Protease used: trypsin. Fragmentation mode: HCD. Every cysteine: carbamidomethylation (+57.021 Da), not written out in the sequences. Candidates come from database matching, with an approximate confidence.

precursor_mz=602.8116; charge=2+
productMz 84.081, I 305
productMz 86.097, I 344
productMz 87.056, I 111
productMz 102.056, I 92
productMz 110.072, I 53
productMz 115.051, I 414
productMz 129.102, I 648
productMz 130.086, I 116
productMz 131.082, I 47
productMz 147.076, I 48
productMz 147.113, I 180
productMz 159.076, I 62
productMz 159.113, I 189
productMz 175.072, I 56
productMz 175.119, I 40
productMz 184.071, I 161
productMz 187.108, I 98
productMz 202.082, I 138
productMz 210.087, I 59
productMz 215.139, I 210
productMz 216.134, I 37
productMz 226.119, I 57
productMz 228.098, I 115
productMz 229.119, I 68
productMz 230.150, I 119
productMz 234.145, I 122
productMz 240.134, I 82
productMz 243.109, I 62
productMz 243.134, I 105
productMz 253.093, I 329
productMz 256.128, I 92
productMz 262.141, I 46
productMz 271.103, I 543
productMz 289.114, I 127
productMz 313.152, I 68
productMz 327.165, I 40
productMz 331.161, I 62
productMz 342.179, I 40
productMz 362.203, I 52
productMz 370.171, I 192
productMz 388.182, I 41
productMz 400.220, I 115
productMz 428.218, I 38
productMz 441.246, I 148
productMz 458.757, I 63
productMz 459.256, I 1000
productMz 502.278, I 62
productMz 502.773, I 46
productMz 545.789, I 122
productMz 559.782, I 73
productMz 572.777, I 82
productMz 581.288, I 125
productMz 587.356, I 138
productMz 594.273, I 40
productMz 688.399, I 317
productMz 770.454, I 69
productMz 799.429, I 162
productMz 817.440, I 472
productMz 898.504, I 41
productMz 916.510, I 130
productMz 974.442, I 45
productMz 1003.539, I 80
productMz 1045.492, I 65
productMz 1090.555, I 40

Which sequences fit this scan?
(carb)-ASSVETKPGASK
P(correct): 99%

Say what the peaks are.
459.26 [y5], 129.10 [y1-H2O], 271.10 [b3-H2O], 817.44 [y8], 115.05 [b1], 688.40 [y7], 84.08 [imm(K-NH3)], 370.17 [b4-H2O], 159.11 [internal-SV-CO], 147.11 [y1], 799.43 [y8-H2O], 184.07 [b2-H2O], 441.25 [y5-H2O], 202.08 [b2], 587.36 [y6], 916.51 [y9], 289.11 [b3], 234.15 [y2], 545.79 [y11^2], 230.15 [internal-TK], 130.09 [y1-NH3], 400.22 [y8-H2O^2], 87.06 [a1], 187.11 [internal-SV], 102.06 [imm(E)], 1003.54 [y10], 229.12 [internal-VE], 313.15 [internal-PGAS], 458.76 [y9^2], 502.28 [y10^2], 159.08 [internal-AS], 226.12 [internal-PGA], 175.07 [internal-SS], 362.20 [y4], 147.08 [internal-SS-CO], 131.08 [internal-AS-CO], 898.50 [y9-H2O], 388.18 [b4], 216.13 [y2-H2O]

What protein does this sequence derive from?
Histone H1.1 (H1-1, Q02539), residues 114 to 125.

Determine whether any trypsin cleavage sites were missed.
Missed sites: 0.